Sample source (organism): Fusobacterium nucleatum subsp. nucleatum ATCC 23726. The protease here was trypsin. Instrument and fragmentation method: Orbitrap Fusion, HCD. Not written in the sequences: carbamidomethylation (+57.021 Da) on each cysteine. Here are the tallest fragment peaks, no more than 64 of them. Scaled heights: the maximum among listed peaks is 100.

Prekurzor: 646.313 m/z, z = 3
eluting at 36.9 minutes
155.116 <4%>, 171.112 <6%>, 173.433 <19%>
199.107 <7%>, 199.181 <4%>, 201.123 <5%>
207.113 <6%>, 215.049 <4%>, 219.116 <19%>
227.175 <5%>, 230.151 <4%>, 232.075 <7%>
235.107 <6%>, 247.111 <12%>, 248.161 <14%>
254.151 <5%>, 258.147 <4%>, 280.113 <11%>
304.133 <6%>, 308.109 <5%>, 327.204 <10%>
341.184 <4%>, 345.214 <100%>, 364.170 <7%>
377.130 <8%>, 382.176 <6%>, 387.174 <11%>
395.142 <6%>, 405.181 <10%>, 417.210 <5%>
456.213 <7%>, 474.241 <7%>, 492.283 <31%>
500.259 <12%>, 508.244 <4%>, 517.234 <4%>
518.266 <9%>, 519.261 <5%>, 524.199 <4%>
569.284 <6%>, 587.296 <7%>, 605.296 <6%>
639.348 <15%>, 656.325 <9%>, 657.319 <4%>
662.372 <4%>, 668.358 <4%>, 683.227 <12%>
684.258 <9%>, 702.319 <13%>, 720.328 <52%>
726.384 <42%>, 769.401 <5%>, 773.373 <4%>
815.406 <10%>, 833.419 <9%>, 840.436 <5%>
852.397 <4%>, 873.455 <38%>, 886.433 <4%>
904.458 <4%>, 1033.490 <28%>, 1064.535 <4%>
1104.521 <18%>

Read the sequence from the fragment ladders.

Taking the precursor at m/z 646.313 with its charge of 3+, we get a neutral mass of 1935.917 Da.

y ions: C-terminus first, starting mass water plus a proton (19.018):
y2 248.161: +229.143 = a mass that would fit K + T
y3 345.214: +97.053 = P
y4 492.283: +147.069 = F
y5 639.348: +147.065 = F
y6 726.384: +87.036 = S
y7 873.455: +147.071 = F
y8 1033.490: +160.035 = C(+57.02)
y9 1104.521: +71.031 = A
End of the y ladder to MH+: 832.40 = a gap, left open

b ladder as read from the N-terminus, with a proton (1.007) as the base:
b2 247.111: +246.104 = a mass that would fit M(+15.99) + V
b3 304.133: +57.022 = G
b4 405.181: +101.048 = T
b5 518.266: +113.085 = L/I
b6 605.296: +87.030 = S
b7 720.328: +115.032 = D
b8 833.419: +113.091 = L/I
b9 904.458: +71.039 = A

Putting the steps together: {246.104}GTLSDLACFSFFP{229.143}. This is not a full sequence. I and L are not distinguished.

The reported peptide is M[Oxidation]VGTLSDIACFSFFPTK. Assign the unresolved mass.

246.104 = M[Oxidation]V (calculated 246.104)
229.143 = TK (calculated 229.143)
Its calculated mass is 1935.911 Da, and the precursor gives 1935.917.

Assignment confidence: 0.99
Ions assigned: internal-PT-CO at 171.112 | internal-PT at 199.107 | internal-LS at 201.123 | internal-FS-CO at 207.113 | a_2 at 219.116 | y_2-H2O at 230.151 | internal-AC at 232.075 | internal-FS at 235.107 | b_2 at 247.111 | y_2 at 248.161 | internal-VGT at 258.147 | internal-CF-CO at 280.113 | b_3 at 304.133 | internal-CF at 308.109 | y_3-H2O at 327.204 | b_4-CH4SO at 341.184 | y_3 at 345.214 | internal-CFS-H2O at 377.130 | internal-FSF at 382.176 | b_4-H2O at 387.174 | internal-CFS at 395.142 | b_4 at 405.181 | y_4 at 492.283 | b_5-H2O at 500.259 | y_8-H2O^2 at 508.244 | b_5 at 518.266 | b_6-H2O at 587.296 | b_6 at 605.296 | y_5 at 639.348 | b_7-CH4SO at 656.325 | b_7-H2O at 702.319 | b_7 at 720.328 | y_6 at 726.384 | b_8-H2O at 815.406 | b_8 at 833.419 | y_7 at 873.455 | b_9-H2O at 886.433 | b_9 at 904.458 | y_8 at 1033.490 | y_9 at 1104.521